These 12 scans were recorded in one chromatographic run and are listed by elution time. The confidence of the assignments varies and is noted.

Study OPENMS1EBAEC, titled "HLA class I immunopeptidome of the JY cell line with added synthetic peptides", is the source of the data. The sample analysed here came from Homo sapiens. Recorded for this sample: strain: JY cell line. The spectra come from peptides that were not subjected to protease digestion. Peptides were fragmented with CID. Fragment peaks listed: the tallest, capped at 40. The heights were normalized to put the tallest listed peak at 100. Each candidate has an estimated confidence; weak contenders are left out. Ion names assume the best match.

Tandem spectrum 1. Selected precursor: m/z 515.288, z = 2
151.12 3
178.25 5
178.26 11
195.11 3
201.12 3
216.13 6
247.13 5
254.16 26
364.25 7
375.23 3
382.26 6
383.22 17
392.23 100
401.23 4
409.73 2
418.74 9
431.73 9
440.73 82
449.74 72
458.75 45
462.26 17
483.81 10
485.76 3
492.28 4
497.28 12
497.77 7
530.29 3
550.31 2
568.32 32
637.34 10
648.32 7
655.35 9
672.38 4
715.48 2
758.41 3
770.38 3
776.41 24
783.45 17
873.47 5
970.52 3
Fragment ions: 216.13 [int SK]; 247.13 [y(2)]; 254.16 [b(2)]; 364.25 [b(3)-H2O]; 375.23 [y(3)]; 382.26 [b(3)]; 383.22 [b(7)-H2O++]; 392.23 [b(7)++]; 440.73 [b(8)-H2O++]; 449.74 [b(8)++]; 462.26 [y(4)]; 550.31 [b(5)-H2O]; 568.32 [b(5)]; 637.34 [b(6)-H2O]; 648.32 [y(6)]; 655.35 [b(6)]; 758.41 [y(7)-H2O]; 776.41 [y(7)]; 783.45 [b(7)]; 873.47 [y(8)]
Leading candidate: RPKGESKDL
P(correct): 99%
Protein match: DNA damage-binding protein 1 (DDB1, Q16531)

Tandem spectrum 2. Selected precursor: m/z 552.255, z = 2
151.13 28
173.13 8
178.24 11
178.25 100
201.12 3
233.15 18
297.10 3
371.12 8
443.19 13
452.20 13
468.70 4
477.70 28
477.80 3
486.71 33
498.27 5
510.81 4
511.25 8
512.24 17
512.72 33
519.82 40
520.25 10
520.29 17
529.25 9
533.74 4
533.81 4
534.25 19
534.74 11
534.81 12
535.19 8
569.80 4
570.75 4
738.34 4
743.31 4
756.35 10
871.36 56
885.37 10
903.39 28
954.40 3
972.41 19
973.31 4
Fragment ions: 173.13 [a(2)]; 201.12 [b(2)]; 233.15 [y(2)]; 443.19 [y(8)-H2O++]; 452.20 [y(8)++]; 477.70 [b(9)-H2O++]; 486.71 [b(9)++]; 498.27 [y(5)]; 738.34 [y(7)-H2O]; 743.31 [b(6)]; 756.35 [y(7)]; 871.36 [b(8)]; 885.37 [y(8)-H2O]; 903.39 [y(8)]; 954.40 [b(9)-H2O]; 972.41 [b(9)]
Leading candidate: SLM(ox)EEHGATL
P(correct): 99%
Protein match: Limbin (EVC2, Q86UK5)

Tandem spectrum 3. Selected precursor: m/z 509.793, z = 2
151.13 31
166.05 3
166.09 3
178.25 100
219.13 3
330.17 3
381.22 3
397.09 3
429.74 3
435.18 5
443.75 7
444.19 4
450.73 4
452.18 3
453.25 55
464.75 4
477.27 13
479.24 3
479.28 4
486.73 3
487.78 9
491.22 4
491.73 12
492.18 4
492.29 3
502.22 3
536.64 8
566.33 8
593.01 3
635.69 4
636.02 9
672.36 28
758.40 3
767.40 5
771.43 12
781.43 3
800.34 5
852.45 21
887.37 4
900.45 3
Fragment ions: 453.25 [b(4)]; 566.33 [b(5)]
Leading candidate: APRQIPSHI
P(correct): 75%
Also possible: other (prob. 25%)

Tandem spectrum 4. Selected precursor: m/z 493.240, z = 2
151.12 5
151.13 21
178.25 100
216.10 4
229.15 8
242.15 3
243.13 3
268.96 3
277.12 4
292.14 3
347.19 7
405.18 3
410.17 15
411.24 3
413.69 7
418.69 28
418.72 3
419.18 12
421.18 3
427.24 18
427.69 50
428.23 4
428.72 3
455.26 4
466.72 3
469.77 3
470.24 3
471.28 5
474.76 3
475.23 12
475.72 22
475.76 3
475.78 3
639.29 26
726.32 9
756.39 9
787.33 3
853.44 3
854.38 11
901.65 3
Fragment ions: 242.15 [y(2)-H2O]; 243.13 [y(2)-NH3]; 292.14 [b(3)]; 347.19 [y(3)]; 418.69 [b(8)-H2O++]; 419.18 [b(8)-NH3++]; 421.18 [b(4)]; 427.69 [b(8)++]; 639.29 [b(6)]; 726.32 [b(7)]; 854.38 [b(8)]
Leading candidate: GPHEAFSQL
P(correct): 90%

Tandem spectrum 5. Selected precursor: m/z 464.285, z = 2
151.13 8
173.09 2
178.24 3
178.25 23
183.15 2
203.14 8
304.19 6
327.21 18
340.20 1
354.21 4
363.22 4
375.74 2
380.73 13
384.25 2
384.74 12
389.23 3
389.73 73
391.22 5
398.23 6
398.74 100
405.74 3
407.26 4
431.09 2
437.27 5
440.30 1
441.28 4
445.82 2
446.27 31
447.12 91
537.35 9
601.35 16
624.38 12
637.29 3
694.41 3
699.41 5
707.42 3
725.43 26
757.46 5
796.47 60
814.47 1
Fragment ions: 173.09 [int TA]; 203.14 [y(2)]; 304.19 [y(3)]; 327.21 [b(3)]; 354.21 [b(7)-H2O++]; 363.22 [b(7)++]; 389.73 [b(8)-H2O++]; 391.22 [y(4)]; 398.74 [b(8)++]; 405.74 [y(8)-H2O++]; 537.35 [b(5)]; 601.35 [y(6)]; 624.38 [b(6)]; 707.42 [b(7)-H2O]; 725.43 [b(7)]; 757.46 [y(7)]; 796.47 [b(8)]
Leading candidate: VARPLSTAL
P(correct): 99%
Protein match: Acyl carrier protein, mitochondrial (NDUFAB1, O14561)

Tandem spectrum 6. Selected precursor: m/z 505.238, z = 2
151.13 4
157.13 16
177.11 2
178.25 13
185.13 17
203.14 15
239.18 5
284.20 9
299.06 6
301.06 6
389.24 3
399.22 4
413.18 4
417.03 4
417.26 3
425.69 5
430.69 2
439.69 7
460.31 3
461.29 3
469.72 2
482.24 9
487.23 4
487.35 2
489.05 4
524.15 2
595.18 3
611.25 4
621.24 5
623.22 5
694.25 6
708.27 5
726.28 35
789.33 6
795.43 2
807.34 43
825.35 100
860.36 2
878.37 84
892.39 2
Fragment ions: 157.13 [a(2)]; 185.13 [b(2)]; 203.14 [y(2)]; 284.20 [b(3)]; 621.24 [y(6)-H2O]; 708.27 [y(7)-H2O]; 726.28 [y(7)]; 789.33 [b(8)-H2O]; 807.34 [b(8)]; 825.35 [y(8)]
Leading candidate: ALVSCAM(ox)DLA
P(correct): 90%
Protein match: Chloride channel protein ClC-Kb (CLCNKB, P51801)

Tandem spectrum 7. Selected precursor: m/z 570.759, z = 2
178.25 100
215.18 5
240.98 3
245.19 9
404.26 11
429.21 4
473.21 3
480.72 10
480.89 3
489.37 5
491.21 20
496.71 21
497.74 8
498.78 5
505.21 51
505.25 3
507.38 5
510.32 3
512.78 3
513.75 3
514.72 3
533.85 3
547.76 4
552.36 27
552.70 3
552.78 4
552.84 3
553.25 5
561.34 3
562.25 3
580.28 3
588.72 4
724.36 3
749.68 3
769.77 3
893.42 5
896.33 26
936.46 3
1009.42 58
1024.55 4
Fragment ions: no ion series assigned
Leading candidate: unassigned

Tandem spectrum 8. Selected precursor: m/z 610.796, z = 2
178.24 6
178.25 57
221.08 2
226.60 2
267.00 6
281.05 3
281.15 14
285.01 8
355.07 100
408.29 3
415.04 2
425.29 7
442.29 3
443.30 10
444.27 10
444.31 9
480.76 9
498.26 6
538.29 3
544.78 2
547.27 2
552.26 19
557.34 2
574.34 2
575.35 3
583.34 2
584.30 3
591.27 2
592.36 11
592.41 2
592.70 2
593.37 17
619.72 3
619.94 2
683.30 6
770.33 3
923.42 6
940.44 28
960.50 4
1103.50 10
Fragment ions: 281.15 [y(2)]; 538.29 [y(5)]; 683.30 [b(5)]; 770.33 [b(6)]; 940.44 [b(8)]; 1103.50 [b(9)]
Leading candidate: YLYNESAVYV
P(correct): 90%
Protein match: Nuclear pore complex protein Nup133 (NUP133, Q8WUM0)

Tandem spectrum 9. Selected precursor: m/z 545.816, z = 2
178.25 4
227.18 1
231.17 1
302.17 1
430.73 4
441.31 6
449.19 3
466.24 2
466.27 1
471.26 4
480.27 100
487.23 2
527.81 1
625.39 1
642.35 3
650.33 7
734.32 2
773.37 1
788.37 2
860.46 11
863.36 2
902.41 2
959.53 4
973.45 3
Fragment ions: 231.17 [y(2)]; 430.73 [b(8)++]; 441.31 [y(4)]; 466.24 [b(4)]; 471.26 [b(9)-H2O++]; 480.27 [b(9)++]; 625.39 [y(6)]; 650.33 [b(6)]; 860.46 [b(8)]; 959.53 [b(9)]
Leading candidate: (pyro)-QPRTPSPLVL
P(correct): 90%
Protein match: Lymphocyte-specific protein 1 (LSP1, P33241)

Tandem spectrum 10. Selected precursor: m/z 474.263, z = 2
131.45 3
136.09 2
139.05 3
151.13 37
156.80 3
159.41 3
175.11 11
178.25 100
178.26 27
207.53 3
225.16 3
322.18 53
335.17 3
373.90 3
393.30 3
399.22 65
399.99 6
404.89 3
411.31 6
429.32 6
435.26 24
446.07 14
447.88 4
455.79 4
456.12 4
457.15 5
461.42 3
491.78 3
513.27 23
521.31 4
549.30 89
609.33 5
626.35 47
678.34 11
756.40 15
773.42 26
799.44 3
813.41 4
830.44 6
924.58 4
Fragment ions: 175.11 [y(2)]; 322.18 [y(3)]; 399.22 [b(4)]; 435.26 [y(4)]; 513.27 [b(5)]; 549.30 [y(5)]; 609.33 [b(6)-NH3]; 626.35 [b(6)]; 678.34 [y(6)]; 756.40 [b(7)-NH3]; 773.42 [b(7)]; 813.41 [b(8)-NH3]; 830.44 [b(8)]
Leading candidate: GVLENIFGV
P(correct): 99%
Protein match: Pecanex-like protein 3 (PCNX3, Q9H6A9)

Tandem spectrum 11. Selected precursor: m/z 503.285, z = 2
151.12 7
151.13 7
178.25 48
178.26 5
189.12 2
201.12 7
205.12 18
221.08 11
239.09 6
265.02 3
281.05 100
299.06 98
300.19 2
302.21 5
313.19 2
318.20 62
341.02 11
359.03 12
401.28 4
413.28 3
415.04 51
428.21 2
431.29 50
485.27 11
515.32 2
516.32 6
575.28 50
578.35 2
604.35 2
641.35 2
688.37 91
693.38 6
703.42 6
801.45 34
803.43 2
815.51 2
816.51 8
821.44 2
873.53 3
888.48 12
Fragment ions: 201.12 [int LS]; 205.12 [y(2)]; 300.19 [y(3)-H2O]; 313.19 [b(3)]; 318.20 [y(3)]; 413.28 [y(4)-H2O]; 428.21 [b(4)]; 431.29 [y(4)]; 575.28 [b(5)]; 578.35 [y(5)]; 688.37 [b(6)]; 693.38 [y(6)]; 801.45 [b(7)]; 803.43 [y(7)-H2O]; 821.44 [y(7)]; 888.48 [b(8)]
Leading candidate: ALQDFLLSV
P(correct): 99%
Protein match: Fanconi anemia group G protein (FANCG, O15287)

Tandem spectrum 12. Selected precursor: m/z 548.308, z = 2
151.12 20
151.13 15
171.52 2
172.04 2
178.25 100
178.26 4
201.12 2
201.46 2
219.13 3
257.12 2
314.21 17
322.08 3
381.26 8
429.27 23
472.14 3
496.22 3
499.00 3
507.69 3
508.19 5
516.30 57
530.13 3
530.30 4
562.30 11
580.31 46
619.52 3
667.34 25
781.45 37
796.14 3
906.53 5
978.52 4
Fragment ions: 201.12 [y(2)-H2O]; 219.13 [y(2)]; 314.21 [y(3)-H2O]; 429.27 [y(4)]; 516.30 [y(5)]; 562.30 [b(5)-H2O]; 580.31 [b(5)]; 667.34 [b(6)]; 978.52 [b(9)]
Leading candidate: ALFTFSPLTV
P(correct): 90%
Protein match: Lysine-specific demethylase 9 (RSBN1, Q5VWQ0)